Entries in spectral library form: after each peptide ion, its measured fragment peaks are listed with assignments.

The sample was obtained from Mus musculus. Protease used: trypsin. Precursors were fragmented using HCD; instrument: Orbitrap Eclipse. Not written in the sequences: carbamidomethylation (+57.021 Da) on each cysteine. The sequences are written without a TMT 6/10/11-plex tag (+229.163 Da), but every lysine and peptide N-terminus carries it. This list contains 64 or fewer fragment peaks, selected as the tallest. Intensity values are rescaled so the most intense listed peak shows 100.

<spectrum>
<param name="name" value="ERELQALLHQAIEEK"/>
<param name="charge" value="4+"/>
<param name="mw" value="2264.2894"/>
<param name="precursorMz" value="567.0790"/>
<mz>591.8552 110.0712 535.3135 634.3603 478.7713 1182.7026 376.2754 230.1699 505.3178 747.4440 660.3848 446.2677 1069.6190 483.2784 818.4809 521.3159 1154.7076 394.2649 464.7732 577.8579 652.3373 1041.6238 443.2527 956.5352 646.3871 616.3499 496.2714 491.9505 248.1805 440.5923 627.3291 359.2125 506.9574 928.5387 266.1244 939.5087 429.2556 487.3075 155.0926 638.3400 929.5138 534.8182 377.2382 155.0814 473.9470 200.1027 182.0921 431.2604 351.1659 181.5710 724.4145 885.4987 1052.5920 587.8156 868.4718 349.2436 468.2755 425.9290 181.5778 740.4136 668.8975 172.1078 157.1334 946.5386</mz>
<abundance>100 85 81 54 39 33 33 32 32 29 26 25 25 22 22 22 20 19 18 15 14 13 13 13 12 11 10 9 9 8 7 7 6 6 6 5 5 5 5 5 5 4 4 4 4 4 4 4 4 4 4 3 3 3 3 3 3 3 3 3 3 3 3 3</abundance>
<label>"b8^2+" "imm H" "b7^2+" "y3" "b6^2+" "b8" "y1" "tag ion" "y2" "y4" "b9^2+" "" "b7" "b10^3+" "y5" "" "a8" "" "y6-H2O^2+" "" "" "a7" "b5^2+" "b6" "y9-H2O^2+" "y3-H2O" "" "" "" "b9^3+" "b3-NH3" "b1" "b11^3+" "a6" "internal-HQ" "b6-NH3" "" "y2-H2O" "" "" "y6-NH3" "" "" "" "" "internal-QA" "" "" "" "" "b10^2+" "b5" "b7-NH3" "" "b5-NH3" "" "" "" "" "b4-NH3" "" "internal-QA-CO" "" "y6"</label>
</spectrum>
ID confidence: 99%